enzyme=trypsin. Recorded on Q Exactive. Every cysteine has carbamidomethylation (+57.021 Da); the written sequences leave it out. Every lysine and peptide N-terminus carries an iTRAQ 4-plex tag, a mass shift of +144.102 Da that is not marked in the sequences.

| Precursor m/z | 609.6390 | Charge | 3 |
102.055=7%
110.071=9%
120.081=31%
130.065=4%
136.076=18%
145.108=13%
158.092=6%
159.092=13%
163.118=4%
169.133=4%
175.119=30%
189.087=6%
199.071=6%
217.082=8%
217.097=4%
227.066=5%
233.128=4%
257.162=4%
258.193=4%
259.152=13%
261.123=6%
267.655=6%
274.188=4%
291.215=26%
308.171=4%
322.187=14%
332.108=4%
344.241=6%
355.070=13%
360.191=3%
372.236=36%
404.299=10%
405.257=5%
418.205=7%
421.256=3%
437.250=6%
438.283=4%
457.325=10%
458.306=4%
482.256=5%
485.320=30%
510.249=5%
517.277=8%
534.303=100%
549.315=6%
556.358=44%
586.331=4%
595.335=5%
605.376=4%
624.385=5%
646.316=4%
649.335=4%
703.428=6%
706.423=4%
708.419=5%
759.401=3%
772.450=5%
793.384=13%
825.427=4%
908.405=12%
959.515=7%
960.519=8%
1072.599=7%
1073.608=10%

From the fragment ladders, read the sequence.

The precursor's neutral mass is 1825.895 Da, given m/z 609.6390 and charge 3+.

Beginning at water plus a proton (19.018), read the y ions from the C-terminus:
y1 175.119: +156.101 = R
y2 274.188: +99.069 = V
y3 437.250: +163.062 = Y
y4 534.303: +97.053 = P
y5 649.335: +115.032 = D
y7 793.384: +144.049 = possibly G + S
y8 908.405: +115.021 = D
Step from the final y ion to the whole peptide (MH+): 918.50 = an open gap

Here is the b series, read from the N-terminus and starting from a proton (1.007):
b1 259.152: +258.145 = N with the terminal +144.10
b2 372.236: +113.084 = L/I
b3 485.320: +113.084 = L/I
b4 556.358: +71.038 = A
b5 703.428: +147.070 = F

Across the two ladders, b 703.428 to the complement of y 908.405: 216.08 = possibly D + T, or E + S

That gives NLLAF<gap 216.08>D<gap 144.049>DPYVR; these steps do not settle the rest. Each L may be isoleucine.

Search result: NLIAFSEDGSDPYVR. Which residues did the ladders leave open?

216.08: SE, 216.075 by calculation
144.049: GS, 144.053 by calculation
Whole peptide: calculated 1825.897 Da, measured 1825.895.

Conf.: confident
Peak labels: 175.119 (y1), 274.188 (y2), 437.250 (y3), 534.303 (y4), 267.655 (y4²⁺), 649.335 (y5), 793.384 (y7), 908.405 (y8), 259.152 (b1), 372.236 (b2), 485.320 (b3), 556.358 (b4), 703.428 (b5), 158.092 (y1-NH3), 257.162 (y2-NH3), 517.277 (y4-NH3), 772.450 (b6-H2O), 344.241 (a2), 457.325 (a3), 189.087 (int SE-CO), 199.071 (int SE-H2O), 217.082 (int SE), 233.128 (int PY-CO), 261.123 (int PY), 332.108 (int SED), 360.191 (int PYV), 102.055 (imm(E)), 120.081 (imm(F)), 136.076 (imm(Y)), 145.108 (tag ion)